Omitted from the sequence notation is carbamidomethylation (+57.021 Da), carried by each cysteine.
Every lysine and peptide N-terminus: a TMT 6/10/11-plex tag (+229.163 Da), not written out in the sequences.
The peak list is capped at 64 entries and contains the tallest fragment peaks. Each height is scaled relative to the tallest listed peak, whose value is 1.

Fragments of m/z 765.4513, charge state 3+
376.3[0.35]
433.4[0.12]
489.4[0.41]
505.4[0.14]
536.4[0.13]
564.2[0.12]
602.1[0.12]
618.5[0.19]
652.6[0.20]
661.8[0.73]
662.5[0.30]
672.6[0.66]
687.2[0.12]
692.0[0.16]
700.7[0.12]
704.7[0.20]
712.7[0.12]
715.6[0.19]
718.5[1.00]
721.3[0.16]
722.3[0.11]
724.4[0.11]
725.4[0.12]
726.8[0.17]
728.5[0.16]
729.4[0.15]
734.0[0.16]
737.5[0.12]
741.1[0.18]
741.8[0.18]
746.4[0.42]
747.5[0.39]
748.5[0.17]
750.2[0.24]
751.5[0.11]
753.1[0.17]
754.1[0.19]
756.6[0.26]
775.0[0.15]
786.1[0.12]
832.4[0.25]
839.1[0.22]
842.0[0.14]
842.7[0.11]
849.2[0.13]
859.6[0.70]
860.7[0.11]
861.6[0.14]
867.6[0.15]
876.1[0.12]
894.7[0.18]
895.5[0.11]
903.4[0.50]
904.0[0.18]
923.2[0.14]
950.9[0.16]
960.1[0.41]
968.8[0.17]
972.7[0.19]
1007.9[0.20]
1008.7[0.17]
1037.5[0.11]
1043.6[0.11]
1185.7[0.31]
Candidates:
* ETLSVPTVEHIIQELK, secure, 99%
Modifications: only the fixed ones | Calculated mass: 2293.3299 Da | Bond coverage: 9 of 15 | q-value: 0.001 | Protein: 52 kDa repressor of the inhibitor of the protein kinase (THAP12, O43422) | Position in protein: 576-591 | Species: Homo sapiens | Order taken from the database: T2-L3, S4-E9
Ion assignments: y1 +K at 376.3; y2 +L at 489.4; y3 +E at 618.5; y4 +Q at 746.4; y5 +I at 859.6; y6 +I at 972.7; y13^2 at 861.6; y15^2 +TL at 968.8; b9 at 1185.7; b10^2 +H at 661.8; b11^2 +I at 718.5; b12^2 +I at 775.0; b13^2 +Q at 839.1; b14^2 +E at 903.4; b15^2 +L at 960.1; y4-H2O at 728.5; b14-H2O^2 at 894.7; y5 isotope at 860.7

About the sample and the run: Source organism: Homo sapiens. The sample was digested using trypsin. Spectra were acquired by CID fragmentation; the instrument was Orbitrap Fusion Lumos. The fragment scans are low resolution (about ±0.5 m/z).